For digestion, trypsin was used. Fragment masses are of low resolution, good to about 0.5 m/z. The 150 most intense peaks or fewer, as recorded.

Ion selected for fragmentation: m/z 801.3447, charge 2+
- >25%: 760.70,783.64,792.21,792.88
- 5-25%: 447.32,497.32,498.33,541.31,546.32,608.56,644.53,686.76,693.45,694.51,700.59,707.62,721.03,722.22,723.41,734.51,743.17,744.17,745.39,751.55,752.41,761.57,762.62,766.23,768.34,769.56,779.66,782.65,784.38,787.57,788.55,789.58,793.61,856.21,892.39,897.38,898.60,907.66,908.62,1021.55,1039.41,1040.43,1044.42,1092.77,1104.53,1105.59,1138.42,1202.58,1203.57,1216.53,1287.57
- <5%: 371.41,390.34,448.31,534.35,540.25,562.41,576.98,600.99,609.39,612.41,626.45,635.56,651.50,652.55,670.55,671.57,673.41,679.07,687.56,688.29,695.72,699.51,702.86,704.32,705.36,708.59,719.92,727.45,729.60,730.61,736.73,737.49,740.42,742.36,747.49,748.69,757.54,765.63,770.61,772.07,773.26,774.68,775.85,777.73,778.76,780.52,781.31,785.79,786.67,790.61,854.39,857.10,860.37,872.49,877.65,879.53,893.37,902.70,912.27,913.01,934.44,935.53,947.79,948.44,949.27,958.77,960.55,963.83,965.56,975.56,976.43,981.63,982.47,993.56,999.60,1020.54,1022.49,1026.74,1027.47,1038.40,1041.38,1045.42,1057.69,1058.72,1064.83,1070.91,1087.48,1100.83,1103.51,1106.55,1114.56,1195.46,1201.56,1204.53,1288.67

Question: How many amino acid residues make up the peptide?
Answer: Residues: 14.

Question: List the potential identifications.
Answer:
1. QWAGDM[Oxidation]GFM[Oxidation]VGTNR (confidence 0.99)

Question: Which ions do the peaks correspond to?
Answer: y3+ at 390.34; y4+ at 447.32; y4+ isotope at 448.31; b5-H2O+ at 540.25; b5-NH3+ at 541.31; y5+ at 546.32; y12++ at 644.53; b6-NH3+ at 688.29; y6+ at 693.45; y6+ isotope at 694.51; b6+ at 705.36; p-H2O++ at 792.21; y8+ at 897.38; b9-NH3+ at 1039.41; b9-NH3+ isotope at 1040.43; y9+ at 1044.42; y9+ isotope at 1045.42; y11+ at 1216.53; y12+ at 1287.57; y12+ isotope at 1288.67

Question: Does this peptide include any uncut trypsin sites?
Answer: Zero missed sites.